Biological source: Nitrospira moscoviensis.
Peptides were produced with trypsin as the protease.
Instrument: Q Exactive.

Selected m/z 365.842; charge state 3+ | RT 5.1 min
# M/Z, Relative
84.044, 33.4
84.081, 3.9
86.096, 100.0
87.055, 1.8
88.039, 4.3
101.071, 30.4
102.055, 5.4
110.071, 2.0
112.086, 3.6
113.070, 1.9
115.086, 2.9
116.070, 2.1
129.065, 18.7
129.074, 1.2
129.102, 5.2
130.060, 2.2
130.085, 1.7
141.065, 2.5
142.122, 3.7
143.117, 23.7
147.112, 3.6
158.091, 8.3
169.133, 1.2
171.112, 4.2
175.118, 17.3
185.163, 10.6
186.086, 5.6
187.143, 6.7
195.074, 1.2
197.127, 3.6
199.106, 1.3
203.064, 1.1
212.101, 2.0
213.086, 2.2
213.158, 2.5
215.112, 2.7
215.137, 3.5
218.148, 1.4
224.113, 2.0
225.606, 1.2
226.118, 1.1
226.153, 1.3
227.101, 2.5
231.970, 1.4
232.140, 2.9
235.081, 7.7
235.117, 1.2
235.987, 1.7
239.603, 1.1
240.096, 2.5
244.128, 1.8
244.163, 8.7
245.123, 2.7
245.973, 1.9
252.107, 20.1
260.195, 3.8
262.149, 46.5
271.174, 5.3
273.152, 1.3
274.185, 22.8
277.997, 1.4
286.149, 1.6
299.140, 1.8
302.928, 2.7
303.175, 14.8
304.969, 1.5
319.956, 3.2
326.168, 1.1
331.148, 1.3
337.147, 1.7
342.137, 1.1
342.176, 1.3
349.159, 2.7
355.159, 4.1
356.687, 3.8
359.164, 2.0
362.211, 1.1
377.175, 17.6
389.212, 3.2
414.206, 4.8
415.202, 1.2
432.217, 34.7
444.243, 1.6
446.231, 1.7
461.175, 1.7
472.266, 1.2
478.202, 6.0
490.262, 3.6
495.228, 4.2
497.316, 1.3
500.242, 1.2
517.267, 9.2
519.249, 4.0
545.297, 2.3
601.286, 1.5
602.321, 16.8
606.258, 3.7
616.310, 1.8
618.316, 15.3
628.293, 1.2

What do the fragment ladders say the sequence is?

The precursor at m/z 365.842 with charge 3+ has a neutral mass of 1094.504 Da.

y-ion ladder, read starting at the C-terminus, from H2O plus a proton (19.018):
y1 175.118: +156.100 = R
y2 262.149: +87.031 = S
y3 377.175: +115.026 = D
y4 490.262: +113.087 = L/I
y5 618.316: +128.054 = Q
Spacing between the final y ion and MH+: 477.20 = an open gap

Beginning at a proton (1.007), read the b ions from the N-terminus:
b2 252.107: +251.100 = maybe H + N; order not shown
b3 349.159: +97.052 = P
b4 478.202: +129.043 = E
b5 606.258: +128.056 = Q

Combined: <251.100>PEQLDSR. These steps give only the mass of each gap. Read L as L or I.

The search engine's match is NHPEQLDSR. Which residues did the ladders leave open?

- NH: calculated 251.102, observed 251.100
Total: 1094.510 Da calculated, 1094.504 Da from the precursor.

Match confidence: near certain
Matched peaks: imm. E-H2O 84.044 | imm. L/I 86.096 | a1 87.055 | imm. D 88.039 | imm. Q 101.071 | imm. E 102.055 | imm. H 110.071 | imm. R-NH3 112.086 | y1-NH3 158.091 | y1 175.118 | int PE-CO 199.106 | int DS 203.064 | a2 224.113 | int PE 227.101 | b2-NH3 235.081 | int HP 235.117 | b4^2 239.603 | y2-NH3 245.123 | b2 252.107 | y2 262.149 | b3-H2O 331.148 | int PEQ-H2O 337.147 | b3 349.159 | int PEQ 355.159 | y3-H2O 359.164 | y3 377.175 | b4-NH3 461.175 | b4 478.202 | y4 490.262 | y5-NH3 601.286 | b5 606.258 | y5 618.316